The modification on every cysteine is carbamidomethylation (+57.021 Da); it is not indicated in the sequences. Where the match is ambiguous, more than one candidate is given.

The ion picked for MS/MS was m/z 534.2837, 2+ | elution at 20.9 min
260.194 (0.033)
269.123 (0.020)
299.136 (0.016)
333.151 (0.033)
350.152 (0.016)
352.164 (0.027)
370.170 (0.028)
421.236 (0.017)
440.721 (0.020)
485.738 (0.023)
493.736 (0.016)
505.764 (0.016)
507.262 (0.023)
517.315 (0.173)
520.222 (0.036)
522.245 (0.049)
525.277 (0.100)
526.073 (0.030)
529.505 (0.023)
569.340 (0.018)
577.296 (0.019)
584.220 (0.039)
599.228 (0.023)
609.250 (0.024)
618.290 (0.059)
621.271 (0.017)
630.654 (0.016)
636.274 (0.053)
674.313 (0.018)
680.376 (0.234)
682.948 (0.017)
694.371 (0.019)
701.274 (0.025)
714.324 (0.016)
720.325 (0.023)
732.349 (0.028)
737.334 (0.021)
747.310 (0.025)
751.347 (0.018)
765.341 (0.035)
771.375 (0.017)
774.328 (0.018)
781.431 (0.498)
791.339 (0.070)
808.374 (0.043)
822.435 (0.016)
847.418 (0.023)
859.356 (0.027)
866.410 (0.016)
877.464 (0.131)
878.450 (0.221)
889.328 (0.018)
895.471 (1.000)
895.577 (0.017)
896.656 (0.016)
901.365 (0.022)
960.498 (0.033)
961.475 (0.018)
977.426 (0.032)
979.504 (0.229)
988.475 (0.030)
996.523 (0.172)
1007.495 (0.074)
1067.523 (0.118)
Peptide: ATNTYWAIK, probability 99%
Bonds covered: 7 of 8 | Observed mass: 1066.553 Da
Fragment assignments:
260.194 (0.033) y2+
269.123 (0.020) b3-H2O+
299.136 (0.016) ?
333.151 (0.033) ?
350.152 (0.016) internal YW
352.164 (0.027) ?
370.170 (0.028) b4-H2O+
421.236 (0.017) ?
440.721 (0.020) ?
485.738 (0.023) ?
493.736 (0.016) ?
505.764 (0.016) ?
507.262 (0.023) ?
517.315 (0.173) y4+
520.222 (0.036) ?
522.245 (0.049) ?
525.277 (0.100) precursor-H2O++
526.073 (0.030) ?
529.505 (0.023) ?
569.340 (0.018) ?
577.296 (0.019) ?
584.220 (0.039) ?
599.228 (0.023) ?
609.250 (0.024) ?
618.290 (0.059) ?
621.271 (0.017) ?
630.654 (0.016) ?
636.274 (0.053) ?
674.313 (0.018) ?
680.376 (0.234) y5+
682.948 (0.017) ?
694.371 (0.019) ?
701.274 (0.025) ?
714.324 (0.016) ?
720.325 (0.023) ?
732.349 (0.028) ?
737.334 (0.021) b6+
747.310 (0.025) ?
751.347 (0.018) ?
765.341 (0.035) ?
771.375 (0.017) ?
774.328 (0.018) ?
781.431 (0.498) y6+
791.339 (0.070) b7-NH3+
808.374 (0.043) b7+
822.435 (0.016) ?
847.418 (0.023) ?
859.356 (0.027) ?
866.410 (0.016) ?
877.464 (0.131) y7-H2O+
878.450 (0.221) y7-NH3+
889.328 (0.018) ?
895.471 (1.000) y7+
895.577 (0.017) ?
896.656 (0.016) ?
901.365 (0.022) ?
960.498 (0.033) ?
961.475 (0.018) ?
977.426 (0.032) ?
979.504 (0.229) y8-NH3+
988.475 (0.030) ?
996.523 (0.172) y8+
1007.495 (0.074) ?
1067.523 (0.118) ?

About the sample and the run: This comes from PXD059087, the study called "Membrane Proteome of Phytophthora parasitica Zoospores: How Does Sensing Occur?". The specimen is from Phytophthora nicotianae. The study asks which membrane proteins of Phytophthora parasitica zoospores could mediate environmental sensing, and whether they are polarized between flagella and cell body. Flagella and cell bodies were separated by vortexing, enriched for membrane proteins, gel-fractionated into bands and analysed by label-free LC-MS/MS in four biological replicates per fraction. Experimental condition: material: zoospore flagella membrane fraction; time: zoospore stage; medium: V8 liquid medium, then 2% water agar for 7 days, zoospores released in water; extract: membrane-enriched (Mem-PER), SDS-PAGE gel band in-gel tryptic digest. The protease here was trypsin. Instrument of acquisition: timsTOF Pro.